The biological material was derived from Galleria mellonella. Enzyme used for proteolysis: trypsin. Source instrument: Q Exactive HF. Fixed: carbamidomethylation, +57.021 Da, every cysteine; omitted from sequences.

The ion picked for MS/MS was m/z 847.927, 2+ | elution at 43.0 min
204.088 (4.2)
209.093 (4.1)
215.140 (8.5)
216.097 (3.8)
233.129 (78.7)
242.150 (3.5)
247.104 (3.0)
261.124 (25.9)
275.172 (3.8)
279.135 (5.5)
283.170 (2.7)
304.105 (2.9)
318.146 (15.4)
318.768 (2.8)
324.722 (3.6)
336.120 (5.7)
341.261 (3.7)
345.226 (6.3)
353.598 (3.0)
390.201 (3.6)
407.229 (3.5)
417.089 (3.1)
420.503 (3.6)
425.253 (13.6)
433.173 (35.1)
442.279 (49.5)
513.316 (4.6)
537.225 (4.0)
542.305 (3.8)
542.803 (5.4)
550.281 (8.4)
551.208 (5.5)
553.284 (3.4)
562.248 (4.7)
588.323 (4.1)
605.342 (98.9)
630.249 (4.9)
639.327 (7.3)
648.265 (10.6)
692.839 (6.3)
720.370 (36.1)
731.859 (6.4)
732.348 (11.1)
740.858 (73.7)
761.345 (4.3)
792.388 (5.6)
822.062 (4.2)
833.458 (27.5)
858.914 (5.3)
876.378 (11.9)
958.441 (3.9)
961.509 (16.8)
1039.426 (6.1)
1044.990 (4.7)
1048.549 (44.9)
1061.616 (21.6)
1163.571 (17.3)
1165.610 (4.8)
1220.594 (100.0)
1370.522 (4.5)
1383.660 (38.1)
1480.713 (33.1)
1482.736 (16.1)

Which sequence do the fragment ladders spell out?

Charge 2+ and m/z 847.927 put the neutral mass of the precursor at 1693.839 Da.

y series from the C-terminal end, starting value H2O + H+ (19.018):
y? 345.226: +326.208 = a stretch of undetermined residues
y? 442.279: +97.053 = P
y? 605.342: +163.063 = Y
y? 720.370: +115.028 = D
y? 833.458: +113.088 = L/I
y? 961.509: +128.051 = Q
y? 1048.549: +87.040 = S
y? 1163.571: +115.022 = D
y? 1220.594: +57.023 = G
y? 1383.660: +163.066 = Y
y? 1480.713: +97.053 = P
Between the last y ion and the whole peptide (MH+): 214.13 = tentatively L/I + T, order unknown

The steps fix {214.13}PYGDSQLDYP{326.208}, where a mass stands for residues that they leave open. Mass does not tell L from I, so L stands for either.

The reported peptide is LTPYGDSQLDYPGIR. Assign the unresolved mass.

LT accounts for the 214.13 gap (calc. 214.132).
GIR accounts for the 326.208 gap (calc. 326.207).
Its calculated mass is 1693.831 Da, and the precursor gives 1693.839.

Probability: 0.99
Marked peaks: 345.226 = y3 +GIR | 442.279 = y4 +P | 605.342 = y5 +Y | 720.370 = y6 +D | 833.458 = y7 +L | 961.509 = y8 +Q | 1048.549 = y9 +S | 1163.571 = y10 +D | 1220.594 = y11 +G | 1383.660 = y12 +Y | 1480.713 = y13 +P | 740.858 = y13 2+ | 215.140 = b2 +LT | 425.253 = y4-NH3 | 731.859 = y13-H2O 2+ | 732.348 = y13-NH3 2+ | 216.097 = int SQ | 233.129 = int PY-CO | 242.150 = int QL | 261.124 = int PY | 318.146 = int PYG | 336.120 = int YGD | 433.173 = int PYGD | 648.265 = int PYGDSQ